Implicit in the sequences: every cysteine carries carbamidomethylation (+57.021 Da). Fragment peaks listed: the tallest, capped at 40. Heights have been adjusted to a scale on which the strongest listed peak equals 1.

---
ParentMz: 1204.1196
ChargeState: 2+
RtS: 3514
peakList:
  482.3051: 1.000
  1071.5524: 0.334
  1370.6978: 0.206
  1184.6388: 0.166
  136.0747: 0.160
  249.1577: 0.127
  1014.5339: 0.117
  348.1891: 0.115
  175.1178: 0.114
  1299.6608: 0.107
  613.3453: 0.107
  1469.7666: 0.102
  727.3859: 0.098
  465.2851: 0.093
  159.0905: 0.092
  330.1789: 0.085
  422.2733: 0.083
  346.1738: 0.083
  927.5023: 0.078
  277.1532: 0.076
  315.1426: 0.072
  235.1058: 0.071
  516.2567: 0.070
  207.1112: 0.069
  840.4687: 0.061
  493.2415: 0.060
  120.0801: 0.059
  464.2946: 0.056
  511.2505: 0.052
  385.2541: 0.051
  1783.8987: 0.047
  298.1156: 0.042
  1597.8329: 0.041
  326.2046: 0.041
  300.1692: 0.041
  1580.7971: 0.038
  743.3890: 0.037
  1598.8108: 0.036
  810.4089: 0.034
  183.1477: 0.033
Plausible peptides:
- YISFLWQVADLGSSLNMPPLR [99%]
PTMs: none
Calculated monoisotopic mass: 2406.2406 Da
Error: -6.6 ppm
Protein: Ubiquitin carboxyl-terminal hydrolase 9X (USP9X, Q93008)
Protein positions: 1017-1037
Residues whose order the peaks leave open: Y1-I2, S3-F4, P19-L20
Labelled peaks: 120.0801 is imm(F); 136.0747 is imm(Y); 159.0905 is imm(W); 175.1178 is y1; 207.1112 is int(SF-CO); 235.1058 is int(SF); 249.1577 is a2; 277.1532 is b2; 300.1692 is int(LW); 315.1426 is int(WQ); 330.1789 is int(ISF-H2O); 346.1738 is b3-H2O; 348.1891 is int(ISF); 385.2541 is y3; 464.2946 is y4-H2O; 482.3051 is y4; 493.2415 is b4-H2O; 511.2505 is b4; 613.3453 is y5; 727.3859 is y6; 810.4089 is b6; 840.4687 is y7; 927.5023 is y8; 1014.5339 is y9; 1071.5524 is y10; 1184.6388 is y11; 1299.6608 is y12; 1370.6978 is y13; 1469.7666 is y14; 1580.7971 is y15-NH3; 1597.8329 is y15; 1783.8987 is y16

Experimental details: Sample origin: Homo sapiens. Enzymatic digestion was performed using trypsin. The peptide ions were fragmented by HCD.